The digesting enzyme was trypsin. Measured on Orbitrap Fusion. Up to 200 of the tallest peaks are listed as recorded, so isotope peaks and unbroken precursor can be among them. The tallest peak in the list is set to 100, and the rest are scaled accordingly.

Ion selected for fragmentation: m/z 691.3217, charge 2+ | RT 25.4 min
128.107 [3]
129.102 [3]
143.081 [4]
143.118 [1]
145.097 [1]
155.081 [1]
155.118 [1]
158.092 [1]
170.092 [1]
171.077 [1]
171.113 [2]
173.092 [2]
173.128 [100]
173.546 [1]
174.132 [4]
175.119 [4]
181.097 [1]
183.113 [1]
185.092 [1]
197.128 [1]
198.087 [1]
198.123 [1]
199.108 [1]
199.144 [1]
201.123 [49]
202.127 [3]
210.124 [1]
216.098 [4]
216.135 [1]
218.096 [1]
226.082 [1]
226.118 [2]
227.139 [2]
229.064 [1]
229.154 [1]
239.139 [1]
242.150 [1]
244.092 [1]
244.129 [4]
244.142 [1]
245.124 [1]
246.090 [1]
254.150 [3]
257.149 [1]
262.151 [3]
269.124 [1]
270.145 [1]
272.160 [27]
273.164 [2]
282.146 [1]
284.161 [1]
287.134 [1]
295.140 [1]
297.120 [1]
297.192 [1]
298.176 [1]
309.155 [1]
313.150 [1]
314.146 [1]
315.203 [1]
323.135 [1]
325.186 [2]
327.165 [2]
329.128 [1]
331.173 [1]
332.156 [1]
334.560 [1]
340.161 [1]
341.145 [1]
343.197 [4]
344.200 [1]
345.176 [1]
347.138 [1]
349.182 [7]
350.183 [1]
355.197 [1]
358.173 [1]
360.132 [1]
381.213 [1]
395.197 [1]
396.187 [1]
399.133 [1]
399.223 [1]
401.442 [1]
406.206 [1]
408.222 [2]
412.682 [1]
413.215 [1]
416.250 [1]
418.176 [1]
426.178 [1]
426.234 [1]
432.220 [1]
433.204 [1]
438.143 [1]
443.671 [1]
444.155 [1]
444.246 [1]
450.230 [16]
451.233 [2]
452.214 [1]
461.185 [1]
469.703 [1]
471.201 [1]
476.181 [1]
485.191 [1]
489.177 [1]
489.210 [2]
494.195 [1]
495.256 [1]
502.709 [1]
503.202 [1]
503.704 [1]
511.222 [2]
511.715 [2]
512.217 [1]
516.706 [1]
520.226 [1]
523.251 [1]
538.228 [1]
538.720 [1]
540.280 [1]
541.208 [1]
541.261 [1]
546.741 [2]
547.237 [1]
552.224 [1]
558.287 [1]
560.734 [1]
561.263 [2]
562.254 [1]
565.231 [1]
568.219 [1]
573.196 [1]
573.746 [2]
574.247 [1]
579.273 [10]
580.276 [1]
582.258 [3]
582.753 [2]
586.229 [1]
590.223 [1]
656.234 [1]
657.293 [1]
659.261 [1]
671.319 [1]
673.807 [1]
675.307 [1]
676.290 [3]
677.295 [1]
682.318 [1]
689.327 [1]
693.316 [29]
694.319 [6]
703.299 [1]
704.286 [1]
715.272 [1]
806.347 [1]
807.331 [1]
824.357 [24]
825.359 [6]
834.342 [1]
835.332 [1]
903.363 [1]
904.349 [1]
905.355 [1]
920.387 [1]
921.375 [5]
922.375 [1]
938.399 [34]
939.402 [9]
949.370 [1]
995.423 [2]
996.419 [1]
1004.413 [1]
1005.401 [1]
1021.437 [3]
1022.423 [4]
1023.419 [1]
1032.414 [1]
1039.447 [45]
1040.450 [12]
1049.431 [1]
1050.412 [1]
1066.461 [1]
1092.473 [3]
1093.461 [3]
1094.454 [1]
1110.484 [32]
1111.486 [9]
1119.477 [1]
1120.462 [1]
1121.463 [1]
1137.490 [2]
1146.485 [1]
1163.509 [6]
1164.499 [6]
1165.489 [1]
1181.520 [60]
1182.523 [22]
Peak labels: y(1) at 175.119, y(2) at 262.151, y(3) at 349.182, y(4) at 450.230, y(5) at 579.273, y(6) at 693.316, y(7) at 824.357, y(7)²⁺ at 412.682, y(8) at 938.399, y(8)²⁺ at 469.703, y(9) at 1039.447, y(9)²⁺ at 520.226, y(10) at 1110.484, y(11) at 1181.520, b(2) at 201.123, b(3) at 272.160, b(4) at 343.197, b(5) at 444.246, b(6) at 558.287, b(7) at 689.327, y(1)-NH3 at 158.092, y(2)-H2O at 244.142, y(2)-NH3 at 245.124, y(3)-H2O at 331.173, y(3)-NH3 at 332.156, y(4)-H2O at 432.220, y(4)-NH3 at 433.204, y(5)-H2O at 561.263, y(6)-H2O at 675.307, y(6)-NH3 at 676.290, y(7)-H2O at 806.347, y(7)-NH3 at 807.331, y(8)-H2O at 920.387, y(8)-NH3 at 921.375, y(8)-NH3²⁺ at 461.185, y(9)-H2O at 1021.437, y(9)-NH3 at 1022.423, y(9)-H2O²⁺ at 511.222, y(9)-NH3²⁺ at 511.715, y(10)-H2O at 1092.473, y(10)-NH3 at 1093.461, y(10)-H2O²⁺ at 546.741, y(11)-H2O at 1163.509, y(11)-NH3 at 1164.499, y(11)-H2O²⁺ at 582.258, b(2)-H2O at 183.113, b(3)-H2O at 254.150, b(4)-H2O at 325.186, b(5)-H2O at 426.234, b(6)-H2O at 540.280, b(6)-NH3 at 541.261, b(7)-H2O at 671.319, a(2) at 173.128, a(4) at 315.203, a(5) at 416.250, precursor-H2O²⁺ at 682.318, internal AA at 143.081, internal VA-CO at 143.118, internal AT-CO at 145.097, internal AT-H2O at 155.081, internal VA at 171.113, internal AT at 173.092, internal TN-H2O at 198.087, internal TN at 216.098, internal NM-CO at 218.096, internal NE-H2O at 226.082, internal AAT-H2O at 226.118, internal VAA at 242.150, internal NE at 244.092, internal AAT at 244.129, internal NM at 246.090, internal ATN-H2O at 269.124, internal ATN at 287.134, internal TNM-H2O at 329.128, internal TNM at 347.138, internal AATN at 358.173, internal NMN at 360.132, internal ATNM at 418.176, internal MNET at 476.181, internal NMNE at 489.177, a(2) M+1 at 174.132, b(2) M+1 at 202.127, b(3) M+1 at 273.164, b(4) M+1 at 344.200, y(3) M+1 at 350.183, y(4) M+1 at 451.233, y(9)-NH3²⁺ M+1 at 512.217, y(10)-H2O²⁺ M+1 at 547.237, y(5) M+1 at 580.276, y(6)-NH3 M+1 at 677.295, y(6) M+1 at 694.319, y(7) M+1 at 825.359, y(8)-NH3 M+1 at 922.375, y(8) M+1 at 939.402, y(9)-NH3 M+1 at 1023.419, y(9) M+1 at 1040.450, y(10) M+1 at 1111.486, y(11) M+1 at 1182.523
First choice: TVAATNMNETSSR (0.99)
Modified residues: none | Formula: C53H92N18O23S | Monoisotopic mass: 1380.6303 Da | Precursor error: -1.1 ppm | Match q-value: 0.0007 | Observed mass: 1380.629 Da | Order not fixed by the main ion series: T1-V2